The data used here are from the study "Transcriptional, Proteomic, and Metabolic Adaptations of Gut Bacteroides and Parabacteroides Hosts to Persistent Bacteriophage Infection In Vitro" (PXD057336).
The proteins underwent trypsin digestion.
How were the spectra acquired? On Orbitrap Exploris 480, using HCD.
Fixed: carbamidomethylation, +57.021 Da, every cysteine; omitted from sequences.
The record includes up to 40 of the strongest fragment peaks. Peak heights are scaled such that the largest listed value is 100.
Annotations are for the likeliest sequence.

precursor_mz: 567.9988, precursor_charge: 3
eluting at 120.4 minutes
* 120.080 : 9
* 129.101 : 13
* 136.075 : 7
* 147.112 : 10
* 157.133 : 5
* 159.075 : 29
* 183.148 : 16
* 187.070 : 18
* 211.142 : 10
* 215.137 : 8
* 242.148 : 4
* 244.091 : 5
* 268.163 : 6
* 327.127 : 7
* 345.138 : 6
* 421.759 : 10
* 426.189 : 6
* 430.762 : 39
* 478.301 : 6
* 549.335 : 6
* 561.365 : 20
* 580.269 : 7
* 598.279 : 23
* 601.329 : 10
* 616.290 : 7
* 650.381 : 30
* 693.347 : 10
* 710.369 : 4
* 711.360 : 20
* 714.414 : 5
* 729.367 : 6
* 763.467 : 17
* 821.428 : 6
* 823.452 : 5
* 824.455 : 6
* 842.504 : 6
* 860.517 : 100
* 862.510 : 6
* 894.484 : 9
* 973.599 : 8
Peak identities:
147.11: y1 +K
478.30: y4 +FAL
549.34: y5 +A
650.38: y6 +T
763.47: y7 +L
860.52: y8 +P
430.76: y8 2+
973.60: y9 +L
187.07: b2 +DA
244.09: b3 +G
345.14: b4 +T
616.29: b7 +VAT
729.37: b8 +L
129.10: y1-H2O
842.50: y8-H2O
421.76: y8-H2O 2+
327.13: b4-H2O
598.28: b7-H2O
711.36: b8-H2O
159.08: a2
183.15: int. LP-CO
211.14: int. LP
215.14: int. TL
601.33: int. PLTAFA
120.08: immonium F
Peptide call: DAGTVATLLPLTAFALK
Confidence in the match: 0.99
Theoretical neutral mass: 1700.9713 Da; Share of listed intensity explained: 80%; Bonds covered: 11 of 16